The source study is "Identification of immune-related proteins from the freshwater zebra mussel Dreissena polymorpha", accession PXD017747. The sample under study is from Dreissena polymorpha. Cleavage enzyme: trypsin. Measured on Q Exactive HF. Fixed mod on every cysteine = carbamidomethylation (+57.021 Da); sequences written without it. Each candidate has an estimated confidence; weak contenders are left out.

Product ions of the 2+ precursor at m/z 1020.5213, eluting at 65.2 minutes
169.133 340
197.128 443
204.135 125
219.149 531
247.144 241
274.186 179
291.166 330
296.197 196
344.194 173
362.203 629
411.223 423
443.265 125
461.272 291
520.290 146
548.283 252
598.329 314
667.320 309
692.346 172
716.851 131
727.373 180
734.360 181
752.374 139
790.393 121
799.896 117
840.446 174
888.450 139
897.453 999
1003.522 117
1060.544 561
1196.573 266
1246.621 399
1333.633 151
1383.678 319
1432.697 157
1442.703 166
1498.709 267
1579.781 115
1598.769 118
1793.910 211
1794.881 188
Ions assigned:
204.135  y2 +GK
291.166  y3 +S
362.203  y4 +A
461.272  y5 +V
598.329  y6 +H
727.373  y7 +E
1003.522  y9 +YI
1060.544  y10 +G
1246.621  y11 +W
1383.678  y12 +H
692.346  y12++
1498.709  y13 +D
1793.910  y16 +PVV
897.453  y16++
247.144  b2 +FV
344.194  b3 +P
443.265  b4 +V
1442.703  b12
1579.781  b13 +H
790.393  b13++
888.450  y16-H2O++
219.149  a2
169.133  internal VP-CO
197.128  internal VP
296.197  internal VPV
411.223  internal PVVD
548.283  internal PVVDH
734.360  internal PVVDHW
Likeliest peptide: FVPVVDHWGYIEHVASGK 99%
Modifications: none
Calculated monoisotopic mass: 2039.0265 Da
Mass error: +0.8 ppm
Intensity explained: 80%
Bond coverage: 14 of 17
Neutral mass: 2039.028 Da